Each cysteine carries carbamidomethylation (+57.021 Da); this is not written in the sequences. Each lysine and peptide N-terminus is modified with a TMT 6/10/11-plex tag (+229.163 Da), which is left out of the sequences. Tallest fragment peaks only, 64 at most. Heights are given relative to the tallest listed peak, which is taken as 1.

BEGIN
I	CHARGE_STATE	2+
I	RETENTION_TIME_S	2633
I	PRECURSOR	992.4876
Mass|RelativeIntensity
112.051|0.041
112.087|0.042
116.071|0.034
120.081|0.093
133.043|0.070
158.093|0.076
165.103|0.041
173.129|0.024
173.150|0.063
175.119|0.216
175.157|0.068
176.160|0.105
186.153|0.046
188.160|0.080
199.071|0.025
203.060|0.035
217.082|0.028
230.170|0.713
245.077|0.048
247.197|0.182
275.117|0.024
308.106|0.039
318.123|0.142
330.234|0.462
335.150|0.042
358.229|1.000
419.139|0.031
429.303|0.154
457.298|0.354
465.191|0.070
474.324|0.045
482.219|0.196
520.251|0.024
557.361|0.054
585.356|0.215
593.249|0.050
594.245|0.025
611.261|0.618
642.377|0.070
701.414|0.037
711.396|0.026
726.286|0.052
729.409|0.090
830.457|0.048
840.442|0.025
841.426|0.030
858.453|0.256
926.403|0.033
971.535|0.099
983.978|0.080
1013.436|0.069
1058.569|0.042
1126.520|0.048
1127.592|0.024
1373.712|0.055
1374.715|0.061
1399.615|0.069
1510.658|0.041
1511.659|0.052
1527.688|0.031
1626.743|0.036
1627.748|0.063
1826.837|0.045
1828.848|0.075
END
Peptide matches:
1. QVQGSEISSIDEFCR (almost certain, 99%)
Modifications: only the fixed ones
Chemical formula: C80[13C]4H135N22[15N]O30S
Calculated mass: 1982.9570 Da
Explained intensity: 86%
Bond coverage: 13 of 14
Source protein: Vacuolar protein sorting-associated protein 28 homolog (Vps28, Q9D1C8)
Location: 83-97
Taxon: Mus musculus
Precursor neutral mass: 1982.961 Da
Order taken from the database: S9-I10
Marked peaks: 112.087 imm R-NH3, 120.081 imm F, 133.043 imm C(cam), 158.093 y_1-NH3+, 175.119 y_1+, 199.071 int. SE-H2O, 217.082 int. SE, 230.170 whole tag, 245.077 int. DE, 308.106 int. FC, 318.123 y_2-NH3+, 330.234 a_1+, 335.150 y_2+, 358.229 b_1+, 429.303 a_2+, 457.298 b_2+, 465.191 y_3-NH3+, 482.219 y_3+, 557.361 a_3+, 585.356 b_3+, 593.249 y_4-H2O+, 611.261 y_4+, 642.377 b_4+, 701.414 a_5+, 711.396 b_5-H2O+, 726.286 y_5+, 729.409 b_5+, 830.457 a_6+, 840.442 b_6-H2O+, 841.426 b_6-NH3+, 858.453 b_6+, 926.403 y_7+, 971.535 b_7+, 983.978 p-NH3++, 1013.436 y_8+, 1058.569 b_8+, 1126.520 y_9+, 1127.592 b_9-H2O+, 1373.712 b_11+, 1374.715 b_11+ M+1, 1399.615 y_12+, 1510.658 y_13-NH3+, 1511.659 y_13-NH3+ M+1, 1527.688 y_13+, 1626.743 y_14+, 1627.748 y_14+ M+1

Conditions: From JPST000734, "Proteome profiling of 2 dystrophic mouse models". Organism of origin: Mus musculus. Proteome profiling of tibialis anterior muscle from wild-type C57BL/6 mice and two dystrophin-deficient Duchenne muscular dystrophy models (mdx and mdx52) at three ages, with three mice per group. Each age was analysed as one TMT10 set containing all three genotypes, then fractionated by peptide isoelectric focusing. Sample conditions: strain: C57BL/6 background; material: tibialis anterior muscle; health: mixed: healthy and Duchenne muscular dystrophy models; multiplexed genotypes: wild type, mdx, mdx52 (3 mice each); fraction: IEF fraction 25. Proteins were proteolysed with trypsin. These are HCD spectra acquired on Q Exactive.